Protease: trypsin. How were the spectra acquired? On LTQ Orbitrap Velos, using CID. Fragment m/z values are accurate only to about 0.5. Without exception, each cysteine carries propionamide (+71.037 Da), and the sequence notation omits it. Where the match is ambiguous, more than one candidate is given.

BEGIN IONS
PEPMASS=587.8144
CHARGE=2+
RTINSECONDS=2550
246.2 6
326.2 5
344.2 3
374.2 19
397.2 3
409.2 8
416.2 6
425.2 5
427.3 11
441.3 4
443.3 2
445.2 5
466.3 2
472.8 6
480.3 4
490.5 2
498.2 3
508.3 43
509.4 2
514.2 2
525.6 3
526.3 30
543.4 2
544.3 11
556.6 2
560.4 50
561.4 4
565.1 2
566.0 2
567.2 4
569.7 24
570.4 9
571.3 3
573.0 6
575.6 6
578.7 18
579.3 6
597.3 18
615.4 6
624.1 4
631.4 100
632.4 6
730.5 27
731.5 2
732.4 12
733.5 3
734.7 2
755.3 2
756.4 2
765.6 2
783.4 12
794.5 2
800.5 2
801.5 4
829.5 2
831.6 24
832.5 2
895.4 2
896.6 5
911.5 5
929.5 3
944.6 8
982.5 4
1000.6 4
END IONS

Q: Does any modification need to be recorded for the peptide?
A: Nope.

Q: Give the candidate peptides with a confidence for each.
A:
  ETLTVAWQAR (almost certain)

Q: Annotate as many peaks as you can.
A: 246.2 (y2); 374.2 (y3); 560.4 (y4); 631.4 (y5); 730.5 (y6); 831.6 (y7); 944.6 (y8); 344.2 (b3); 445.2 (b4); 544.3 (b5); 615.4 (b6); 801.5 (b7); 929.5 (b8); 1000.6 (b9); 543.4 (y4-NH3); 326.2 (b3-H2O); 427.3 (b4-H2O); 526.3 (b5-H2O); 597.3 (b6-H2O); 783.4 (b7-H2O); 911.5 (b8-H2O); 982.5 (b9-H2O); 578.7 (parent-H2O++); 561.4 (y4 isotope); 632.4 (y5 isotope); 731.5 (y6 isotope); 832.5 (y7 isotope)

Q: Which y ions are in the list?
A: y2, y3, y4, y5, y6, y7 and y8.

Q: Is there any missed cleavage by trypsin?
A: Missed cleavages: none.

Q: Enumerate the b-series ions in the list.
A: b3, b4, b5, b6, b7, b8 and b9.

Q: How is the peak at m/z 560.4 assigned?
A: The peak at m/z 560.4 comes from y4, that is, the last 4 residues (WQAR), charge 1+.